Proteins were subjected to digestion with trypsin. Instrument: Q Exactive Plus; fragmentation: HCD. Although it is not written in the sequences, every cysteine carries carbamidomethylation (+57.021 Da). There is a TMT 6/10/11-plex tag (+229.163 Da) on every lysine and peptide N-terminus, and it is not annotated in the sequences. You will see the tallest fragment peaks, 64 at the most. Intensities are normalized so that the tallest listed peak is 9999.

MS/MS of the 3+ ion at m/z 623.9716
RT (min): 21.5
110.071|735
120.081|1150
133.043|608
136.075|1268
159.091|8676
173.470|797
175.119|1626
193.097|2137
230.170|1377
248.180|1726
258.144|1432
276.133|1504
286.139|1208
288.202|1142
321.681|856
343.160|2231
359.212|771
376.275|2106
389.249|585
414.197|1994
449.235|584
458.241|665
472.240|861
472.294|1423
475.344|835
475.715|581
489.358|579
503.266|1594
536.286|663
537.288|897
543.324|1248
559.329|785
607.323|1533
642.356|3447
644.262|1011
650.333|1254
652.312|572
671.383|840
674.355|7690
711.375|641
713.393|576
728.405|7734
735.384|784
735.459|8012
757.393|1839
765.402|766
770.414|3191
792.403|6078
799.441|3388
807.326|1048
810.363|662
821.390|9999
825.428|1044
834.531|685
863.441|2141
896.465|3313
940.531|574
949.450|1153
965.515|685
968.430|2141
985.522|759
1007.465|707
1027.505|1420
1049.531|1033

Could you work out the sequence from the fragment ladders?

Precursor m/z 623.9716, charge 3+, neutral mass 1868.893 Da.

Starting from water plus a proton (19.018), the y series reads from the C-terminus:
y1 175.119: +156.101 = R
y2 288.202: +113.083 = L/I
y3 389.249: +101.047 = T
y4 536.286: +147.037 = M(+15.99)
y5 607.323: +71.037 = A
y6 735.384: +128.061 = Q
y7 792.403: +57.019 = G
y8 863.441: +71.038 = A
From the final y ion to the full peptide (MH+): 1006.46 = a gap (residues unknown)

Reading from the N-terminal end, the b series starts at a proton (1.007):
b1 359.212: +358.205 = E with the terminal +229.16
b2 472.294: +113.082 = L/I
b3 559.329: +87.035 = S
b4 674.355: +115.026 = D
b5 821.390: +147.035 = M(+15.99)
b6 1007.465: +186.075 = W

The peptide matched here is EISDM(ox)WAGQAM(ox)TLR; its mass is calculated as 1868.896 Da. The ladders do not distinguish L from I.

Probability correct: 99%
Peaks accounted for:
W immonium	159.091
y1	175.119
whole tag	230.170
y2	288.202
b1	359.212
y3	389.249
b2	472.294
y4	536.286
y5-CH4SO	543.324
b3	559.329
y5	607.323
y6-CH4SO	671.383
b4	674.355
y7-CH4SO	728.405
y6	735.384
b5-CH4SO	757.393
y7	792.403
y8-CH4SO	799.441
b5	821.390
y8	863.441
y9-CH4SO	985.522
b6	1007.465